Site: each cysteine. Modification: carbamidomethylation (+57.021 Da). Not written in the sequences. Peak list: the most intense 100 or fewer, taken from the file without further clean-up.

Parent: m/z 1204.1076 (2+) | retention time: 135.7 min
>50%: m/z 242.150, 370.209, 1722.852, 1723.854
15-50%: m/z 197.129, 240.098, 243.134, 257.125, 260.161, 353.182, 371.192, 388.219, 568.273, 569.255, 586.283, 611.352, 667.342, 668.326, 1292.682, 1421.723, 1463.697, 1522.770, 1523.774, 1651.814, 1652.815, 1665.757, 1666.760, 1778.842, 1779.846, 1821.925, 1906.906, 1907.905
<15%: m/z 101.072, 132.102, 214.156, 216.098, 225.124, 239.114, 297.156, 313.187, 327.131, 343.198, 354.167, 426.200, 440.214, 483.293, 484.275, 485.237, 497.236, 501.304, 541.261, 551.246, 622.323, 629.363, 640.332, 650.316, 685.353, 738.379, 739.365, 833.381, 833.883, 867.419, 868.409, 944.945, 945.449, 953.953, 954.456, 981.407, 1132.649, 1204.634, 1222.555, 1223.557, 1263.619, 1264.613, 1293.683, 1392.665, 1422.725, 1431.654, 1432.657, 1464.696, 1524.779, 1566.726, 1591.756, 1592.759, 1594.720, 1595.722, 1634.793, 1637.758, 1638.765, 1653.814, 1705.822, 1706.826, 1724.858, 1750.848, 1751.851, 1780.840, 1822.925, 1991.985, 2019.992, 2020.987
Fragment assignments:
b3+: 242.15
y3-H2O+: 370.21
y14+: 1722.85
y14+ isotope: 1723.85
y2-NH3+: 243.13
y12+: 1522.77
y2+: 260.16
b4+: 371.19
b16+: 1778.84
y13+: 1651.81
b7-H2O+: 667.34
b16+ isotope: 1779.85
b7-NH3+: 668.33
b4-H2O+: 353.18
y12+ isotope: 1523.77
y10+: 1292.68
b15+: 1665.76
y13+ isotope: 1652.82
b6-H2O+: 568.27
b15+ isotope: 1666.76
b17+: 1906.91
b6-NH3+: 569.26
y11+: 1421.72
b6+: 586.28
y15+: 1821.93
y3+: 388.22
int QQ: 257.13
b17+ isotope: 1907.91
y14+ 2nd isotope: 1724.86
a16+: 1750.85
y10+ isotope: 1293.68
a2+: 101.07
y11+ isotope: 1422.73
y15+ isotope: 1822.93
y9+: 1132.65
b14+: 1594.72
b13+: 1431.65
y14-NH3+: 1705.82
a16+ isotope: 1751.85
int NT: 216.10
y4+: 501.30
b17++: 953.95
b5+: 485.24
b7+: 685.35
b8-H2O+: 738.38
b8-NH3+: 739.37
a15+: 1637.76
y4-H2O+: 483.29
b16+ 2nd isotope: 1780.84
y4-NH3+: 484.28
b15++: 833.38
b18+ isotope: 2020.99
y5+: 629.36
y12+ 2nd isotope: 1524.78
b17++ isotope: 954.46
b18+: 2019.99
b13+ isotope: 1432.66
y13-NH3+: 1634.79
int ALQ: 313.19
b14+ isotope: 1595.72
y14-NH3+ isotope: 1706.83
a15+ isotope: 1638.77
b15++ isotope: 833.88
b17-H2O++: 944.95
y1+: 132.10
a4+: 343.20
a18+: 1991.99
a14+: 1566.73
y13+ 2nd isotope: 1653.81
b9-H2O+: 867.42
b9-NH3+: 868.41
a3+: 214.16
b17-H2O++ isotope: 945.45
Likeliest peptide: AGLENTVAETECRYALQLQQI
ID confidence: 0.99
Molecular formula: C102H167N29O36S | Precursor error: +6.5 ppm | Intensity explained: 82% | Backbone bonds with an ion: 18 of 20 | Source protein: Keratin, type I cytoskeletal 13 (KRT13, P13646) | Taxon: Homo sapiens | Neutral mass: 2406.201 Da | Stretches of unproven order: A1-L3

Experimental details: Sample species: Homo sapiens. Sample conditions: material: stimulated saliva; extract: LysC and trypsin digest; method: nano-LC C18 reversed phase, Q Exactive HF, top12 DDA HCD. Fragmentation was carried out by HCD.